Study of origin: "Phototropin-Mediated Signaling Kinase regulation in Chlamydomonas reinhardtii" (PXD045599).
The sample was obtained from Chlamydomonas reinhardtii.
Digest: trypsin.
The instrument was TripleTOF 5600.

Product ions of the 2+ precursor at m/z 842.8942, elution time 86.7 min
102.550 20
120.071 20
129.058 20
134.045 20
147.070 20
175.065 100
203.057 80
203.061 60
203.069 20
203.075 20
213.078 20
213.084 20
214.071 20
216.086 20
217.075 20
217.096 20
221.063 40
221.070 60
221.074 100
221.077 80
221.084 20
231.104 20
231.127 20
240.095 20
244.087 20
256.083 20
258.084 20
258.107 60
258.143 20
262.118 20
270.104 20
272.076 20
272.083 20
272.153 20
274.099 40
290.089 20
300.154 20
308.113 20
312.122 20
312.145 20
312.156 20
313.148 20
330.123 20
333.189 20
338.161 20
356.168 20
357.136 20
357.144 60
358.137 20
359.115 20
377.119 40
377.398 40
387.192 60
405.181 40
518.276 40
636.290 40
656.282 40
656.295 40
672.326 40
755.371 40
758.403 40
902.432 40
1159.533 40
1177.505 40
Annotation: 134.045: y1, 221.077: y2, 308.113: y3, 636.290: y6, 274.099: b3, 203.069: y2-H2O, 357.144: b4-H2O, 656.295: b7-H2O, 755.371: b8-H2O, 902.432: b9-H2O, 1159.533: b11-H2O, 300.154: LGE internal, 405.181: FEQ internal
Possible identities:
1) TDGTLGEVFEQISSSD [low, 55%]
2) anything else [low, 45%]
Observed mass: 1683.774 Da